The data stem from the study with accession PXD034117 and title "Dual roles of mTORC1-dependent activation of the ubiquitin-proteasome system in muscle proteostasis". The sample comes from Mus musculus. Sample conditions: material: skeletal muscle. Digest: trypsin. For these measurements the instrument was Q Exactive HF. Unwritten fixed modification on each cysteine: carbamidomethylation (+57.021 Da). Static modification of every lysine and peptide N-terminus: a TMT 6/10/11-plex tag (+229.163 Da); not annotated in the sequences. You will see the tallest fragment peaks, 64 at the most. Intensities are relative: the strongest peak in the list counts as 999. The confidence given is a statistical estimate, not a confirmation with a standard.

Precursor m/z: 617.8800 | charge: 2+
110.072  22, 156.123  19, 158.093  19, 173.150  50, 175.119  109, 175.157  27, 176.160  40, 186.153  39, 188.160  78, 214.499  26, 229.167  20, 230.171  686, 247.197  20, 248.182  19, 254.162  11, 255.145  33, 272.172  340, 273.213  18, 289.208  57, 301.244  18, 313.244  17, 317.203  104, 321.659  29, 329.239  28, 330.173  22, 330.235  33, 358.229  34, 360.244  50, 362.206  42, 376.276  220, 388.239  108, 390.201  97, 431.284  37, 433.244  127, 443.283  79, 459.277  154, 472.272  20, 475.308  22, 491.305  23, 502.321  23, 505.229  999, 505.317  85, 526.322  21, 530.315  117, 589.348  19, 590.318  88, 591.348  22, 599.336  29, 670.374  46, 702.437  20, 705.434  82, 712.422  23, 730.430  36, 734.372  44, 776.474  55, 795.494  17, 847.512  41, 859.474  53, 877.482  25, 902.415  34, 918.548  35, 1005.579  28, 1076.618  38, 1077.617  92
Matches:
#1 SAAASLEK - 0.90
Modifications: only the fixed ones
Formula: C48[13C]8H97N11[15N]2O17
Theoretical neutral mass: 1233.7334 Da
Precursor mass error: +9.7 ppm
Cleavages seen: 6 of 7
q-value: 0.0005
Species: Mus musculus
Precursor neutral mass: 1233.745 Da
Peaks accounted for:
whole tag: 230.171
a1: 289.208
b1: 317.203
a2: 360.244
y1: 376.276
b2: 388.239
a3: 431.284
b3: 459.277
a4: 502.321
y2: 505.317
b4: 530.315
b5-H2O: 599.336
a6: 702.437
y4: 705.434
b6-H2O: 712.422
b6: 730.430
y5: 776.474
y6: 847.512
b7: 859.474
y7: 918.548